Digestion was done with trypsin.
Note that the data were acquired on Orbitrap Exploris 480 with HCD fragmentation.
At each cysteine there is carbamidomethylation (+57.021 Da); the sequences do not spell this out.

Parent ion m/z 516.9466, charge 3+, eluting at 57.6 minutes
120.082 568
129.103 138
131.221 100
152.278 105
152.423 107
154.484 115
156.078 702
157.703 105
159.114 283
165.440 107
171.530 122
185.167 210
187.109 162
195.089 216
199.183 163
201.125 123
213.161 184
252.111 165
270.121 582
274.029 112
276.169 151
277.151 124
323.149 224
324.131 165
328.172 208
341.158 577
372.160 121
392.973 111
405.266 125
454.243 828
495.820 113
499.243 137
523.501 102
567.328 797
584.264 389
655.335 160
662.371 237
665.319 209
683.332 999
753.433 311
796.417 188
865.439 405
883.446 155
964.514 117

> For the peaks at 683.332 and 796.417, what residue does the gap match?
The separation is 113.085, consistent with leucine or isoleucine (L/I) at residue mass 113.084.

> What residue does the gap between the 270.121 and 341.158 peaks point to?
The spacing comes out at 71.037. That corresponds to alanine (A), residue mass 71.037.

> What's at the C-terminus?
Histidine [H].

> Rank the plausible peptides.
GHQGFGVLSVILANH, 99%

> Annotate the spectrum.
156.078 [y1], 270.121 [y2], 341.158 [y3], 454.243 [y4], 567.328 [y5], 753.433 [y7], 195.089 [b2], 323.149 [b3], 584.264 [b6], 683.332 [b7], 796.417 [b8], 883.446 [b9], 252.111 [y2-H2O], 324.131 [y3-NH3], 665.319 [b7-H2O], 865.439 [b9-H2O], 964.514 [b10-H2O], 655.335 [a7], 159.114 [internal SV-CO], 185.167 [internal VL-CO], 187.109 [internal SV], 201.125 [internal LS], 213.161 [internal VL], 120.082 [immonium F]

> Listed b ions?
b2, b3, b6, b7, b8 and b9.